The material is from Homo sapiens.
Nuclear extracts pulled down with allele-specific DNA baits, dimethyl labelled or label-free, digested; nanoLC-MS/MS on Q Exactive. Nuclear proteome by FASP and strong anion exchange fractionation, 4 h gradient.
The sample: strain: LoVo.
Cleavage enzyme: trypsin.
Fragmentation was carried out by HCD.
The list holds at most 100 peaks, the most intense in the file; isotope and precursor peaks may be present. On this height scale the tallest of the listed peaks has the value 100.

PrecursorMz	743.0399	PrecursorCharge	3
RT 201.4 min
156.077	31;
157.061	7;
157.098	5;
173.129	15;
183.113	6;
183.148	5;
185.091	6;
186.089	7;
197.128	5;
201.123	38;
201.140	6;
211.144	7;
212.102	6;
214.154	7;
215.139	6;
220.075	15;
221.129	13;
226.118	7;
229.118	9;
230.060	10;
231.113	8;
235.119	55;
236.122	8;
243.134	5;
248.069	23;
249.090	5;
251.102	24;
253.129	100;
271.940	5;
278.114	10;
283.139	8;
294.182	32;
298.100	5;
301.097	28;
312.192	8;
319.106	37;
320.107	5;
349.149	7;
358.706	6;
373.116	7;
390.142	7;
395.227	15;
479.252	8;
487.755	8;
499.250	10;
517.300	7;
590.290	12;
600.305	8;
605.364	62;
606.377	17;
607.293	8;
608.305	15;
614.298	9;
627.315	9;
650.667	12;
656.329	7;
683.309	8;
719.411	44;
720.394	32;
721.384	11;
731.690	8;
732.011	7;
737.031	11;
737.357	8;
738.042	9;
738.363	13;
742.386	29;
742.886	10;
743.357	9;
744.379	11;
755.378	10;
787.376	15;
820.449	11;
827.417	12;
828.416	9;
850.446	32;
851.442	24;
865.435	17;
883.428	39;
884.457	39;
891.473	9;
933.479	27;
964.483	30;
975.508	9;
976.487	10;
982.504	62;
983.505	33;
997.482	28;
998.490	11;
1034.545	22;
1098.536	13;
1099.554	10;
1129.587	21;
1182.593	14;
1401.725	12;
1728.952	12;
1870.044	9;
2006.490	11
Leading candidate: EVLEHFAGVFTM[Oxidation]MNPLTFK (probable, 95%)
PTMs: oxidation on M12
Elemental formula: C103H155N23O28S2
Calculated mass: 2226.0853 Da
Precursor mass error: +5.6 ppm
Intensity explained: 36%
Precursor neutral mass: 2226.098 Da
Identified fragments: 201.123 a2 | 229.118 b2 | 294.182 y2 | 312.192 PLT internal | 395.227 y3 | 499.250 y8++ | 590.290 b5-H2O | 605.364 y5 | 608.305 b5 | 614.298 y10-H2O++ | 719.411 y6 | 737.031 precursor-H2O+++ | 755.378 b6 | 850.446 y7 | 865.435 b8-H2O | 883.428 b8 | 964.483 b9-H2O | 982.504 b9 | 983.505 b9 M+1 | 997.482 y8 | 998.490 y8 M+1 | 1098.536 y9 | 1129.587 b10